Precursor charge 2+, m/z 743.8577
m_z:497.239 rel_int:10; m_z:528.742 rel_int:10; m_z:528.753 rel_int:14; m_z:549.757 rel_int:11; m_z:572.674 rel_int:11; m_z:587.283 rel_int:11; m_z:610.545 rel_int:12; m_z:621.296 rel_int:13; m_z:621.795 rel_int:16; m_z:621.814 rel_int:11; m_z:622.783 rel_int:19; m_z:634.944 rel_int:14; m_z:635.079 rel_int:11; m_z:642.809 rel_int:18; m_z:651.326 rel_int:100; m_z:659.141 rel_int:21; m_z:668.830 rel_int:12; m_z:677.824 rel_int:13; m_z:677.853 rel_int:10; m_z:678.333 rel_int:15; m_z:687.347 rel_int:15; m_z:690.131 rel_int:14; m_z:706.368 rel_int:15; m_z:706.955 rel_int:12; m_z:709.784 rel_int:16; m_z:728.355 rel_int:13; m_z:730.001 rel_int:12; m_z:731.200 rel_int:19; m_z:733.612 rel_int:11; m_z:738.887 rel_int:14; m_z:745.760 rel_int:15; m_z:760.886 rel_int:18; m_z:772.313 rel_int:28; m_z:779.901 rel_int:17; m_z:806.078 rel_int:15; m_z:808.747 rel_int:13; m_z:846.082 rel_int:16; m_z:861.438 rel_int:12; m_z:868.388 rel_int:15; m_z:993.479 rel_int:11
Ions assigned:
mz,ion
651.326,y12++
621.296,b13++
677.824,b14++ +L
642.809,y12-NH3++
678.333,y13-NH3++
668.830,b14-H2O++
621.795,b13++ isotope
Hits:
1. GGAPDTTARDELGLN [tentative, 60%]
2. none of these [tentative, 40%]
Measured neutral mass: 1485.701 Da

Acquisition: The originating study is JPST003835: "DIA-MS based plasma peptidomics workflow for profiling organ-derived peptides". Sample organism: Mus musculus. Sample conditions: material: liver; extract: endogenous peptide extract. Prep note: protease digestion skipped. Data acquired on timsTOF HT.